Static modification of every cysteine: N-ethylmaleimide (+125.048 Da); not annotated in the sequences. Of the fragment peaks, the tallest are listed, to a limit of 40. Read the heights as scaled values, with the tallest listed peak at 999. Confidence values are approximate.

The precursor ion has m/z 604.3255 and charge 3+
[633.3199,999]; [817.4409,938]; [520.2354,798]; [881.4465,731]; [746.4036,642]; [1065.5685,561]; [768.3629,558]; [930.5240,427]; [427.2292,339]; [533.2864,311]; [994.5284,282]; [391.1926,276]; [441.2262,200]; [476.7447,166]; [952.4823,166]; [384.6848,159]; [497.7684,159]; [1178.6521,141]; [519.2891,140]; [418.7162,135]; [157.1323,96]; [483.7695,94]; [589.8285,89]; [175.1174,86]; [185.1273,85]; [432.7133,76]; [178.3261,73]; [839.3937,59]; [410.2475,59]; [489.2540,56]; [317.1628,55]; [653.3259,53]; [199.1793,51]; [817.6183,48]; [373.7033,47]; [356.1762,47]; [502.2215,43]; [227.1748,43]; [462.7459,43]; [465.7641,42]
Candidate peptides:
1. GPVRENDILALLESER: 99%
Modified residues: none; Formula: C77H131N23O27; Bond coverage: 9 of 15; Neutral mass: 1809.955 Da; Stretches of unproven order: G1-R4, E5-D7, S14-E15
Annotation:
[633.3199,999] <y5>; [817.4409,938] <y7>; [520.2354,798] <y4>; [881.4465,731] <b8>; [746.4036,642] <y6>; [1065.5685,561] <b10>; [768.3629,558] <b7>; [930.5240,427] <y8>; [427.2292,339] <?>; [533.2864,311] <b10^2>; [994.5284,282] <b9>; [391.1926,276] <y3>; [441.2262,200] <b8^2>; [476.7447,166] <?>; [952.4823,166] <?>; [384.6848,159] <b7^2>; [497.7684,159] <b9^2>; [1178.6521,141] <b11>; [519.2891,140] <?>; [418.7162,135] <?>; [157.1323,96] <int LA-28>; [483.7695,94] <?>; [589.8285,89] <b11^2>; [175.1174,86] <y1>; [185.1273,85] <int LA>; [432.7133,76] <b8-17^2>; [178.3261,73] <?>; [839.3937,59] <?>; [410.2475,59] <b4>; [489.2540,56] <b9-17^2>; [317.1628,55] <y5^2>; [653.3259,53] <?>; [199.1793,51] <int IL-28>; [817.6183,48] <?>; [373.7033,47] <y6^2>; [356.1762,47] <?>; [502.2215,43] <y4-18>; [227.1748,43] <int IL>; [462.7459,43] <?>; [465.7641,42] <y8^2>

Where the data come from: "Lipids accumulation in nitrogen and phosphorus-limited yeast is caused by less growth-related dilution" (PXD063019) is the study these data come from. Species listed for the study: Yarrowia lipolytica and Rhodotorula toruloides. The study tests whether lipid accumulation in nitrogen- or phosphorus-limited oleaginous yeasts comes from higher lipid biosynthetic flux or from less dilution by growth, using 13C-glucose tracing and quantitative proteomics in Rhodotorula toruloides and Yarrowia lipolytica. These runs are label-free, absolute-quantification proteomics of R. toruloides lysate spiked with the UPS2 standard and fractionated by reverse-phase HPLC. Sample conditions: strain: IFO0880; material: cells; method: label-free data-dependent acquisition, Orbitrap Fusion Lumos. Protein digestion was performed with trypsin. Fragmentation method: HCD.